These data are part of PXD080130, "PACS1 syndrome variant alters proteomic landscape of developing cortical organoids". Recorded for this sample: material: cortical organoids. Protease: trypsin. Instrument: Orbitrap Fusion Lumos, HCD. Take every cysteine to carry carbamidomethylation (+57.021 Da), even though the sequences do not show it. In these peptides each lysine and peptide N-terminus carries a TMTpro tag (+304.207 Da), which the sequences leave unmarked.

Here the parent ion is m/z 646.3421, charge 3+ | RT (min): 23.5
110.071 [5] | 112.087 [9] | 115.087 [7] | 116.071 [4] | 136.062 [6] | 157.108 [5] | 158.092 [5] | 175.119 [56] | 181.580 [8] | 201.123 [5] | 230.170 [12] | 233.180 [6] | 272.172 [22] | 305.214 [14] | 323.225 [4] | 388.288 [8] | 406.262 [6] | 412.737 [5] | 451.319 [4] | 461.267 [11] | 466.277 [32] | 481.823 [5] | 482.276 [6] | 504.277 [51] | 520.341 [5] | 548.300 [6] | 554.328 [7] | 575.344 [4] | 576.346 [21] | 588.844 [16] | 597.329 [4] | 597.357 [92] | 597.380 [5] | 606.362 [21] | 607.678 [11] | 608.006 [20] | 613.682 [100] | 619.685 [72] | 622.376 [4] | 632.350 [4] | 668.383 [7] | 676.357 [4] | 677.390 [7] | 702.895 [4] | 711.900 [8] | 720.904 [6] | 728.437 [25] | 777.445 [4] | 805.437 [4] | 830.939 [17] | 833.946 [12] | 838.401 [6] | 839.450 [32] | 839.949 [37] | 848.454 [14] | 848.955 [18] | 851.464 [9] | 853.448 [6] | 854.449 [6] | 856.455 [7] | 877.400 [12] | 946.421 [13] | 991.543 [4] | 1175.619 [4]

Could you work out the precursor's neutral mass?
1936.004 Da = 3 × (m/z − 1.00728).

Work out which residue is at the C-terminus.
Arginine [R].

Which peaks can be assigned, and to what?
175.119  y(1)
504.277  y(4)
877.400  y(8)
157.108  y(1)-H2O
158.092  y(1)-NH3
946.421  y(9)-H3PO4
481.823  b(3)-H3PO4++
668.383  b(7)-H3PO4++
711.900  b(8)-H3PO4++
613.682  precursor-H3PO4+++
112.087  Imm-R-NH3
305.214  tag ion

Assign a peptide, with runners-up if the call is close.
1) KRS(ph)GNSDSIER (confident)

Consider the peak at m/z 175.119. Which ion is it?
For m/z 175.119, the assignment is y(1): the last residue (R), charge 1+.

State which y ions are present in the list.
y1, y4 and y8.